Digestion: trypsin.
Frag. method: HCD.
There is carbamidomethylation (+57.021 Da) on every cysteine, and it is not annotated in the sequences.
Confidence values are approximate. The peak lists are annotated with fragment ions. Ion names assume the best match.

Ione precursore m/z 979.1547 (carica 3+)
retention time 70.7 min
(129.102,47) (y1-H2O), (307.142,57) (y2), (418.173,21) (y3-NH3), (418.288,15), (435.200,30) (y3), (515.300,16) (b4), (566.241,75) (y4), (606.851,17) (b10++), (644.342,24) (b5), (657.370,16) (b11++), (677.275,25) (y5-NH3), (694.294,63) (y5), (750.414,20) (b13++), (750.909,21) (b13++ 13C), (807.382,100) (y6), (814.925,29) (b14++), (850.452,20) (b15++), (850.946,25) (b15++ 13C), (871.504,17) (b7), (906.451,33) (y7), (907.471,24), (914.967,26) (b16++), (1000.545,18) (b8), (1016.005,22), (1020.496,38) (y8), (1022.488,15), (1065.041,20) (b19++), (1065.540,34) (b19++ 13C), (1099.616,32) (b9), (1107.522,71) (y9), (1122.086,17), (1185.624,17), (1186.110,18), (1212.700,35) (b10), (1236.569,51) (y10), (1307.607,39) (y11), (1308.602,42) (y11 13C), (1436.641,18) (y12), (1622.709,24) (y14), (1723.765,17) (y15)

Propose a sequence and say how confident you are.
{"KCLLEKVEVITGEEAESNVLQMQCK": "99%"}

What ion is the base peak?
The ion y6 accounts for m/z 807.382: the last 6 residues (LQMQCK), charge 1+.

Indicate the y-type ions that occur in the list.
y2, y3, y4, y5, y6, y7, y8, y9, y10, y11, y12, y14 and y15.

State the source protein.
Ran-binding protein 3 (RANBP3, Q9H6Z4), residues 383 to 407.